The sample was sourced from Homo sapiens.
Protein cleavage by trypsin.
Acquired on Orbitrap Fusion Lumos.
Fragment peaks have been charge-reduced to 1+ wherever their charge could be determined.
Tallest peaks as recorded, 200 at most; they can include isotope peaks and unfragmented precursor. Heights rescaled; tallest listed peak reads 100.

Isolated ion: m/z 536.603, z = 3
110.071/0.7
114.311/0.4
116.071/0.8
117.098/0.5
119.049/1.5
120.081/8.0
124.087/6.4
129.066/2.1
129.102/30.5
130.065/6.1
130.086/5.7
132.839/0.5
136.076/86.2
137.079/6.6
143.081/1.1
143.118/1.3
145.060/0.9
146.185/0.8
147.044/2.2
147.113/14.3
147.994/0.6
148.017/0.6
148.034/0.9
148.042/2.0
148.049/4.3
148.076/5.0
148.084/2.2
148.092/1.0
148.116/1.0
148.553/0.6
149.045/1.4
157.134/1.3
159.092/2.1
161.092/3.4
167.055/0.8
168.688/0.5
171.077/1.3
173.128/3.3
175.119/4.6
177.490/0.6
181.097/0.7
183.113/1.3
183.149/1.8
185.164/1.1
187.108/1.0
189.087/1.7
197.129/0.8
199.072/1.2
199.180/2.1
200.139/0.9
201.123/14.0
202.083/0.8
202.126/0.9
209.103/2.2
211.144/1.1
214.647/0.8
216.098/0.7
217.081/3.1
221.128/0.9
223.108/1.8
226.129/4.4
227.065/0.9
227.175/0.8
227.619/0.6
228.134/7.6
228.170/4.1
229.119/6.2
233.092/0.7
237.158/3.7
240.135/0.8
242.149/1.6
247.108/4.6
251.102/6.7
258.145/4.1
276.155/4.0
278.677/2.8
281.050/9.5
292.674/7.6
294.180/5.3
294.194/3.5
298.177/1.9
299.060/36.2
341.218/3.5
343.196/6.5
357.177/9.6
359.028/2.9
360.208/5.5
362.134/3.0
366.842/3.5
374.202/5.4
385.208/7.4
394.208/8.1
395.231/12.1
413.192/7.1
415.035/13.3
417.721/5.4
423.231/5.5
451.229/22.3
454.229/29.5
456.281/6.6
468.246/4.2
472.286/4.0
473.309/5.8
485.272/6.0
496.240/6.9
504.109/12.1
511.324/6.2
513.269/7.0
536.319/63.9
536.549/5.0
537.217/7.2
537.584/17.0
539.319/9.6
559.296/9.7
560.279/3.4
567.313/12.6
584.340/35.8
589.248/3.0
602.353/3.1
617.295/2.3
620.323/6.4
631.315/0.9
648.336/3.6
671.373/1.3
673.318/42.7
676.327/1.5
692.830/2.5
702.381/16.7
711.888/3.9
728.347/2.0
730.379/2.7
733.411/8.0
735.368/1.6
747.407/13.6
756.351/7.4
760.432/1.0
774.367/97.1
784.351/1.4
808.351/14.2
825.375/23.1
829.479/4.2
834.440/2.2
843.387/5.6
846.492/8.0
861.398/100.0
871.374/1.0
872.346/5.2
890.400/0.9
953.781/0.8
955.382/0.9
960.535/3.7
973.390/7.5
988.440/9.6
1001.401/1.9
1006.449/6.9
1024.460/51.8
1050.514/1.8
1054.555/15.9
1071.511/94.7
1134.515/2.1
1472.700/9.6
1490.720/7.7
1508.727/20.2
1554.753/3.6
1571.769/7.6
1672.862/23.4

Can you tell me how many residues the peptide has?
The peptide has 13 residues.

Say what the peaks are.
861.40 (y7), 774.37 (y6), 136.08 (imm(Y)), 1024.46 (y8), 673.32 (y5), 584.34 (b5), 129.10 (y1-H2O), 1508.73 (y12), 147.11 (y1), 201.12 (int(DL-CO)), 747.41 (b6), 567.31 (b5-NH3), 395.23 (y3), 357.18 (int(DLQ)), 120.08 (imm(F)), 1490.72 (y12-H2O), 292.67 (b5 2+), 756.35 (y6-H2O), 1006.45 (y8-H2O), 251.10 (int(YS)), 137.08 (imm(Y) iso1), 456.28 (b4), 343.20 (b3), 229.12 (int(DL)), 485.27 (int(KDLQ)), 130.09 (y1-NH3), 843.39 (y7-H2O), 417.72 (b7 2+), 374.20 (b6 2+), 294.18 (y2), 468.25 (b8 2+), 228.17 (b2), 161.09 (int(ST-CO)), 217.08 (int(TD)), 730.38 (b6-NH3), 834.44 (b7), 1134.52 (y9-H2O), 1050.51 (b9), 223.11 (int(YS-CO)), 189.09 (int(ST)), 242.15 (int(LQ)), 171.08 (int(ST-H2O)), 199.07 (int(TD-H2O)), 211.14 (b2-NH3), 202.13 (int(DL-CO) iso1), 233.09 (int(YS-H2O))

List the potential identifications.
VKDLQYSTDYTFK
Match probability: 0.99

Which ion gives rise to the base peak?
m/z 861.398 represents y7, namely the last 7 residues (STDYTFK), charge 1+.